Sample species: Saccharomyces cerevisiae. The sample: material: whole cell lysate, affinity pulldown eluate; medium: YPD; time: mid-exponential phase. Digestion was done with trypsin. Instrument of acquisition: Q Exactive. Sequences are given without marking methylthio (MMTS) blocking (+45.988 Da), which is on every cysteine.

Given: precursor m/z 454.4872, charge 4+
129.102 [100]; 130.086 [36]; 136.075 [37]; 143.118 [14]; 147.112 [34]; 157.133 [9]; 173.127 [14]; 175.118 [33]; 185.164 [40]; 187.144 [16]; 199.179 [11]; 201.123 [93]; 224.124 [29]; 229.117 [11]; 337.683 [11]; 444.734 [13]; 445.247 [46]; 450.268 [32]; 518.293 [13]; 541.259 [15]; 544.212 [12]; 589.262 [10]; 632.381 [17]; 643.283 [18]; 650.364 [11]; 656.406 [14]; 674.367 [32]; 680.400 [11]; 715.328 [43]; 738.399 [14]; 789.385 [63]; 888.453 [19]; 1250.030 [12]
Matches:
* DIKDENVIVDSHGFVK, probability 0.90
PTMs: none; Molecular formula: C80H127N21O27; Calculated monoisotopic mass: 1813.9210 Da; Cleavages seen: 7 of 15; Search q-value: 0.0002; Protein's organism: Saccharomyces cerevisiae
Fragment assignments:
m/z 129.102: y_1-18
m/z 130.086: y_1-17
m/z 147.112: y_1
m/z 201.123: a_2
m/z 229.117: b_2
m/z 337.683: y_6(2+)
m/z 444.734: y_8(2+)
m/z 450.268: y_4
m/z 715.328: b_6
m/z 789.385: y_7
m/z 888.453: y_8